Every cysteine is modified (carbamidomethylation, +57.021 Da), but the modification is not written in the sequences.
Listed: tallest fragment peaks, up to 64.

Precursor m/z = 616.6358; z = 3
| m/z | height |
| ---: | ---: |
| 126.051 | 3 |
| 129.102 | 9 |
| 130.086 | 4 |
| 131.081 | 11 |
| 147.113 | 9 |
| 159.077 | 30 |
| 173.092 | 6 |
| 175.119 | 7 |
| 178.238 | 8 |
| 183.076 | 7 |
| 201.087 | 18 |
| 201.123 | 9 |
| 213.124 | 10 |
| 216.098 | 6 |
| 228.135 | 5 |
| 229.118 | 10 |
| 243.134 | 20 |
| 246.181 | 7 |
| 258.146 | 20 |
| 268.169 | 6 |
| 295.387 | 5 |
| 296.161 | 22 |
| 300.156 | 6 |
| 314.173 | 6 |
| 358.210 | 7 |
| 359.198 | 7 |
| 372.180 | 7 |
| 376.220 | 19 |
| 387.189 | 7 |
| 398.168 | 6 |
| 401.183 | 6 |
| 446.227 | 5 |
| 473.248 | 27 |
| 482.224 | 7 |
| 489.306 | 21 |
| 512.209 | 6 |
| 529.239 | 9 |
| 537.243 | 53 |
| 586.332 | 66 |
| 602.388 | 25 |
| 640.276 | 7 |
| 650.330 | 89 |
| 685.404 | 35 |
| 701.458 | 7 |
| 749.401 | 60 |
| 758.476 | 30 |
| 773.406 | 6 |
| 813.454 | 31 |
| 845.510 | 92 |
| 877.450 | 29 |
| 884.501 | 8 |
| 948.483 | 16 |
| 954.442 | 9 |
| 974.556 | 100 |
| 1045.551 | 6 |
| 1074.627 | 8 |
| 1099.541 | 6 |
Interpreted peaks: 175.119 y1 +R, 537.243 y4 +NTM[Oxidation], 650.330 y5 +L, 749.401 y6 +V, 877.450 y7 +Q, 948.483 y8 +A, 201.087 b2 +EA, 314.173 b3 +L, 473.248 y4-CH4SO, 586.332 y5-CH4SO, 685.404 y6-CH4SO, 813.454 y7-CH4SO, 884.501 y8-CH4SO, 183.076 b2-H2O, 296.161 b3-H2O, 482.224 b5-H2O, 173.092 a2, 300.156 int(LEG)
Suggested sequence: EALEGANTNAQVLNTM[Oxidation]R
P(correct): 0.99
Mods: oxidation on M16 | Precursor error: +0.7 ppm | Explained intensity: 47%

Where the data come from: Organisms in this study: Spodoptera frugiperda and Trichoplusia ni. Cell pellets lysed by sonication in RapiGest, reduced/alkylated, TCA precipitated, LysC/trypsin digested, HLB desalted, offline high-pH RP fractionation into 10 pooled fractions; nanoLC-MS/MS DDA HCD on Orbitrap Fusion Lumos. Sample conditions: strain: High Five; material: cells; extract: tryptic peptides, high pH reversed-phase prefractionated; method: MaxQuant Andromeda peak list, HCD FTMS. Protein digestion was performed with trypsin. The peak lists were processed by MaxQuant, which moves fragments of known charge to their 1+ m/z.